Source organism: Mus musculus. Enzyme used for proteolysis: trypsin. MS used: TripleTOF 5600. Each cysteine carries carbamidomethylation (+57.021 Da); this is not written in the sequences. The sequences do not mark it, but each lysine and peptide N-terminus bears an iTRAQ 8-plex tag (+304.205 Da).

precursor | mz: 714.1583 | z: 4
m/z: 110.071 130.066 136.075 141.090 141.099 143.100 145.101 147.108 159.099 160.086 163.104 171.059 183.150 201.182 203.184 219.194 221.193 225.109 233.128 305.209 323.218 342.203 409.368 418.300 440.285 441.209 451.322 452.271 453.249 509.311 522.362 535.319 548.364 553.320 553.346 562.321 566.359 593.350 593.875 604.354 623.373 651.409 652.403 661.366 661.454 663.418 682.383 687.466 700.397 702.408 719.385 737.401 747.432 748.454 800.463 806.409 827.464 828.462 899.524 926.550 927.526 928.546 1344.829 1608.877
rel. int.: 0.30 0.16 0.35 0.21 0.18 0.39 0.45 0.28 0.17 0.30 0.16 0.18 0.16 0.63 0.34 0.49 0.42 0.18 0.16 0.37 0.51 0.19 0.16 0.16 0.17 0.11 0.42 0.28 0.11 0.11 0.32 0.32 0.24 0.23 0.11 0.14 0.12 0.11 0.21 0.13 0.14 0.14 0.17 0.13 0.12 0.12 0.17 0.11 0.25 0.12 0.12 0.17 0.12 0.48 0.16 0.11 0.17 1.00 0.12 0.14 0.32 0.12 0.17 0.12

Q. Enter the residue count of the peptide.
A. A total of 16 residues.

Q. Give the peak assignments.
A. y(1) +K = 451.322, y(2) +A = 522.362, y(3) +E = 651.409, y(4) +P = 748.454, b(2) +FT = 553.320, b(3) +F = 700.397, b(4) +Q = 828.462, b(5) +V = 927.526, b(2)-H2O = 535.319, b(3)-H2O = 682.383, a(4) = 800.463, internal LID = 342.203

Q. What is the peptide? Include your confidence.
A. FTFQVLIDEKEFPEAK
Probability correct: 0.99